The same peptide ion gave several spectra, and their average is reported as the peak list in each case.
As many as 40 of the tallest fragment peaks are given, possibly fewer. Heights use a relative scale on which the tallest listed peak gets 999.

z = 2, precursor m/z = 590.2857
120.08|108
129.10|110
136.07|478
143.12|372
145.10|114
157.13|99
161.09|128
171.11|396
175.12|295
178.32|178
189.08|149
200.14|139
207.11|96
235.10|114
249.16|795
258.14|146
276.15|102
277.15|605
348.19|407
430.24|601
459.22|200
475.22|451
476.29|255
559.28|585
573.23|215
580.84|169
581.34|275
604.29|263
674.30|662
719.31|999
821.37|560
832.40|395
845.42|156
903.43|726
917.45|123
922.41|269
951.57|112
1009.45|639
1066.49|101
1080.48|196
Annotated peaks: 175.12 (y1 +R) | 430.24 (y4 +PAS) | 559.28 (y5 +E) | 674.30 (y6 +D) | 821.37 (y7 +F) | 922.41 (y8 +T) | 1009.45 (y9 +S) | 1080.48 (y10 +A) | 171.11 (b2 +VA) | 258.14 (b3 +S) | 143.12 (a2) | 120.08 (Imm-F)
Possible identities:
#1 VASTFDEPASR (firm)
Modified residues: none; Intensity explained: 38%; Backbone bonds with an ion: 8 of 10; Residues whose order the peaks leave open: P8-S10

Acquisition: In terms of species, the sample is from Escherichia coli. Fragmentation technique: HCD.